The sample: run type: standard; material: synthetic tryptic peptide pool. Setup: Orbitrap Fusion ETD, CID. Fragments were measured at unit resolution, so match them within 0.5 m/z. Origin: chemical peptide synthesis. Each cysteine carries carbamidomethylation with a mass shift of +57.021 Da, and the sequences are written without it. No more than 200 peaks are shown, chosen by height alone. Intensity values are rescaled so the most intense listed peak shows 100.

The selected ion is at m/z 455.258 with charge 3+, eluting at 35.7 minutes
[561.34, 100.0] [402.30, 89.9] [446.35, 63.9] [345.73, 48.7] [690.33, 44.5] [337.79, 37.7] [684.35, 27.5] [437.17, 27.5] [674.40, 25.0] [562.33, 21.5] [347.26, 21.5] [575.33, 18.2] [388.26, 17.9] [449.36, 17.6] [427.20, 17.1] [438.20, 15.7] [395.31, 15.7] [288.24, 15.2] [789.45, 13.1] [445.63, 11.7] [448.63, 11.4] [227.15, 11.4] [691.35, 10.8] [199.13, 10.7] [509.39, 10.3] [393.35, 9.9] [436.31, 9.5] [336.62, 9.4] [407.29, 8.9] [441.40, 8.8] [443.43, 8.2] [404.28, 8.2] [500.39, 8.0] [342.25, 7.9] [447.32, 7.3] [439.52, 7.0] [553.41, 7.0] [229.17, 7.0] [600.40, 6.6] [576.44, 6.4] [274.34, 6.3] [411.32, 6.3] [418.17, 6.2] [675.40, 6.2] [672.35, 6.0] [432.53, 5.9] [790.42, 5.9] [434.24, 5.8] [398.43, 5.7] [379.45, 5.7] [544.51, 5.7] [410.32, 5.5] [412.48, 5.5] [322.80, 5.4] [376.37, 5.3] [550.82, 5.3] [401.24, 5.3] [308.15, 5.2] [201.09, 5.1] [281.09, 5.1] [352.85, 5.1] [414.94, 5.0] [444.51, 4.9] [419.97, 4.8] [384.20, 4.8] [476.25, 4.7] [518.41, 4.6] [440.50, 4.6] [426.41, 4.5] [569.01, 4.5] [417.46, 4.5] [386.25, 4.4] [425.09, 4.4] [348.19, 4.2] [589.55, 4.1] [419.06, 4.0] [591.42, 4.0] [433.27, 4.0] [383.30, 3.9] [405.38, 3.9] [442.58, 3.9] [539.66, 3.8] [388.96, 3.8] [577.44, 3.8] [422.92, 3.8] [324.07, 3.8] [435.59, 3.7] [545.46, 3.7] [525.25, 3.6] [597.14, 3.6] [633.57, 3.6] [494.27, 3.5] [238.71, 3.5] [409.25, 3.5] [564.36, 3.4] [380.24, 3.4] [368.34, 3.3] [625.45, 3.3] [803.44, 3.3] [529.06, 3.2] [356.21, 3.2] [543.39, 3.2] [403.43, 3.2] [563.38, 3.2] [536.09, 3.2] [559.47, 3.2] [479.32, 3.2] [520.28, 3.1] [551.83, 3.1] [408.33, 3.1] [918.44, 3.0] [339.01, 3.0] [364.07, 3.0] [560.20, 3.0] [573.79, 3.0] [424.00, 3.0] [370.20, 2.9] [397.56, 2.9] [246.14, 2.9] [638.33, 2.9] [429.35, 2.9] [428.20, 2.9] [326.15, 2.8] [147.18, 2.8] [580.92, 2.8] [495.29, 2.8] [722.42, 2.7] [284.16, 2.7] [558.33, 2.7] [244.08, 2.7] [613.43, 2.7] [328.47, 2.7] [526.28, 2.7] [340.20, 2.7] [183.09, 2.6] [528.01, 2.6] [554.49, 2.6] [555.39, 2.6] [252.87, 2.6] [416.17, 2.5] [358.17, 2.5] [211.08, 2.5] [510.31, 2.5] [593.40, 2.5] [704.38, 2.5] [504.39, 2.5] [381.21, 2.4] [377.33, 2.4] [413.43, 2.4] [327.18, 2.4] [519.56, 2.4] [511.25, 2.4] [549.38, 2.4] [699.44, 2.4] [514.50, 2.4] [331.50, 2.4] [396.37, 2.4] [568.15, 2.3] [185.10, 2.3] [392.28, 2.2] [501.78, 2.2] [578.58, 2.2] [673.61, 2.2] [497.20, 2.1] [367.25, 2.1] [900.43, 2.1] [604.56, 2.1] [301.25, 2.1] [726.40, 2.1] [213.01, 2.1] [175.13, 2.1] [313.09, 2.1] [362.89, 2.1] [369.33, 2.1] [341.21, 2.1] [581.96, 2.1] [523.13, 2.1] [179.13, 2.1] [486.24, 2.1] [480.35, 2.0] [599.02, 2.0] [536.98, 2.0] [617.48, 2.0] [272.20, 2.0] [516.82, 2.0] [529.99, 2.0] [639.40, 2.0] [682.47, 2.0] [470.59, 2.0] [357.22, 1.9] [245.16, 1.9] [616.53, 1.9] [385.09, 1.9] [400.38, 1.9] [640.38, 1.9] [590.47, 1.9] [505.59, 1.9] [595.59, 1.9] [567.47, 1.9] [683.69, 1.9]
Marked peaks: 561.34 = y5, 402.30 = b8++, 446.35 = y4, 345.73 = b7++, 690.33 = b7, 337.79 = y6++, 674.40 = y6, 562.33 = y5 iso1, 347.26 = y3, 575.33 = b6, 449.36 = parent-H2O+++, 395.31 = y7++, 288.24 = b6++, 789.45 = y7, 691.35 = b7 iso1, 509.39 = b10++, 393.35 = b8-H2O++, 436.31 = y12+++, 407.29 = b4, 500.39 = b10-H2O++, 447.32 = y4 iso1, 576.44 = b6 iso1, 675.40 = y6 iso1, 790.42 = y7 iso1, 308.15 = b3, 803.44 = b8, 408.33 = b4 iso1, 918.44 = b9
Putative peptide: GIHVPADLDVTVK
Conf.: secure
Modified residues: none | Molecular formula: C61H102N16O19 | Theoretical neutral mass: 1362.7507 Da | Explained intensity: 47% | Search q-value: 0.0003 | Neutral mass: 1362.752 Da | Residues whose order the peaks leave open: I2-H3, P5-A6, T11-K13